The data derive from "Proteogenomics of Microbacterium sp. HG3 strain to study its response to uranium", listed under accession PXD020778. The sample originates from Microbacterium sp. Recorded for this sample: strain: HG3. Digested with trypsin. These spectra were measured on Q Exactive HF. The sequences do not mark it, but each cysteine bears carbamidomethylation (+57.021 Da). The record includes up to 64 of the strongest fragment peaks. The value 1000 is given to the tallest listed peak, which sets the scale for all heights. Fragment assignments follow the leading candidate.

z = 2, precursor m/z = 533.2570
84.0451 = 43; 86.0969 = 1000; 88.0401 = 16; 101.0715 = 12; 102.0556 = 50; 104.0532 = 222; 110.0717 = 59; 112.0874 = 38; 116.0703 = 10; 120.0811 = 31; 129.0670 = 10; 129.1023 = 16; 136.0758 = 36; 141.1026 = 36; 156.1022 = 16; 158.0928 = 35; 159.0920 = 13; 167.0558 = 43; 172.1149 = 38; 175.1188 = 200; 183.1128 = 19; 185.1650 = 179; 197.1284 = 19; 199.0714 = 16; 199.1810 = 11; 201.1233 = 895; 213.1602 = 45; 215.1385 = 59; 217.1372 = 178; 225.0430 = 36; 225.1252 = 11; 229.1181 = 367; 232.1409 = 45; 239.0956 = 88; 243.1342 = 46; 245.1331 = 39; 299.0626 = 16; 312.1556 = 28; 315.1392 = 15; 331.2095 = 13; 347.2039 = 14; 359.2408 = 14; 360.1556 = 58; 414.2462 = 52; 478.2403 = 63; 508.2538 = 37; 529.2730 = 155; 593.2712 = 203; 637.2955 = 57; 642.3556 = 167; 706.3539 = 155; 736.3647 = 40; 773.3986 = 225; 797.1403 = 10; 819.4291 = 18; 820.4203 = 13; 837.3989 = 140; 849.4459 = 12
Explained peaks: 86.0969 immonium L/I, 88.0401 a1, 104.0532 immonium M, 112.0874 immonium R-NH3, 158.0928 y1-NH3, 175.1188 y1, 201.1233 a2, 217.1372 int. IM-CO, 229.1181 b2, 232.1409 y2, 245.1331 int. IM, 331.2095 y3, 360.1556 b3, 414.2462 y4-CH4SO, 478.2403 y4, 529.2730 y5-CH4SO, 593.2712 y5, 642.3556 y6-CH4SO, 706.3539 y6, 773.3986 y7-CH4SO, 837.3989 y7
Proposed peptide: DIMIDM[+15.9949]VGR
P(correct): 0.85
Other contenders: DLMLDM[+15.9949]VGR (0.10)
Chemical formula: C43H76N12O15S2
Calculated monoisotopic mass: 1064.4995 Da
Precursor mass error: -0.0 ppm
Backbone bonds with an ion: 7 of 8
Residues the ladder does not order: D1-I2